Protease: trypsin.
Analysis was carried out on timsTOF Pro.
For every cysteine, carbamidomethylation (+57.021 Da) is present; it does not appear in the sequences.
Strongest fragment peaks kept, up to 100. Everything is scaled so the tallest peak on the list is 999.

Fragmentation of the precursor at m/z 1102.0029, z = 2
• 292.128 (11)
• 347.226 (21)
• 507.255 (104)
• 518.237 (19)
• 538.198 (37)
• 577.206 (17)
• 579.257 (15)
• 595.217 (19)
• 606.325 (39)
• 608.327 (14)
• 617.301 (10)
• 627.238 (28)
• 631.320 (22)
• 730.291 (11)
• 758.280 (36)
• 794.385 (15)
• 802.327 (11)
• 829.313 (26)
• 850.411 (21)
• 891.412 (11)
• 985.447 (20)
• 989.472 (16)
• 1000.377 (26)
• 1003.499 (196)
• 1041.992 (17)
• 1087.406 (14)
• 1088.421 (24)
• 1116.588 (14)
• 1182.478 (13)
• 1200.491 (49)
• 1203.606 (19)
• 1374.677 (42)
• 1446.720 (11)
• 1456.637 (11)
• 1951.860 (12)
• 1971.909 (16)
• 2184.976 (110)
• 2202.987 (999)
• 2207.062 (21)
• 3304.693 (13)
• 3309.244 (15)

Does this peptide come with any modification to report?
The answer is no.

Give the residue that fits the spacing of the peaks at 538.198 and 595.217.
The gap comes to 57.019. The residue that fits is glycine (G), residue mass 57.021.

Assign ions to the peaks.
347.226: y3+ +LSK, 507.255: y4+ +C, 606.325: y5+ +V, 1003.499: y8+ +PNW, 1116.588: y9+ +L, 1203.606: y10+ +S, 1374.677: y12+ +GN, 292.128: b3+ +AYG, 538.198: b5+ +MD, 595.217: b6+ +G, 758.280: b7+ +Y, 829.313: b8+ +A, 1000.377: b10+ +GN, 1087.406: b11+ +S, 1200.491: b12+ +L, 577.206: b6-H2O+, 1182.478: b12-H2O+, 1951.860: b18-H2O+, 2202.987: precursor+

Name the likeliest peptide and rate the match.
AYGMDGYAGNSLPNWVCLSK, probability 0.99